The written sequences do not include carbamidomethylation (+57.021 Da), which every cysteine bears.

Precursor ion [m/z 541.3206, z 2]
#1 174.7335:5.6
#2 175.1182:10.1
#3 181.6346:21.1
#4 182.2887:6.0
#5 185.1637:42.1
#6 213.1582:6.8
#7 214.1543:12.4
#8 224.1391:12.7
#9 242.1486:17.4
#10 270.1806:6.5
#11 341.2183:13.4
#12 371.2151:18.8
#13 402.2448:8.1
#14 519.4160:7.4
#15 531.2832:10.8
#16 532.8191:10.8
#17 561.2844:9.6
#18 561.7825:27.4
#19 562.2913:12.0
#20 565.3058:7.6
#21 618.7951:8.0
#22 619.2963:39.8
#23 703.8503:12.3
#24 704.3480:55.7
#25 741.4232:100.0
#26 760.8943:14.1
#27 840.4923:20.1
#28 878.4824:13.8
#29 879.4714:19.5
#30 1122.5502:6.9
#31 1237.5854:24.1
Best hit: QLVPLELNR
Match probability: 99%
Other possibilities: none in contention
Modifications: none
Elemental formula: C48H84N14O14
Calculated mass: 1080.6291 Da
Species: Saccharomyces cerevisiae
Identified fragments: 175.1182 (y1); 185.1637 (internal LV-CO); 213.1582 (internal LV); 214.1543 (a2); 224.1391 (b2-H2O); 242.1486 (b2); 341.2183 (b3); 371.2151 (y6++); 402.2448 (y3); 531.2832 (y4); 741.4232 (y6); 840.4923 (y7)

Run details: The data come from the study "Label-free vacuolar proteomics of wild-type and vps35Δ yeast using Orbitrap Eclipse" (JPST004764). Source organism: Saccharomyces cerevisiae. Vacuole isolation from stationary-phase cells; digestion with the Preomics iST kit; label-free DDA on an Orbitrap Eclipse with FAIMS (-45/-65 V); Proteome Discoverer search against UniProt yeast, 1% FDR. Recorded for this sample: strain: BY4741; material: isolated vacuoles; genotype: wild type; time: stationary phase. The protease used was trypsin. Fragment spectra were generated by HCD and measured on Orbitrap Eclipse.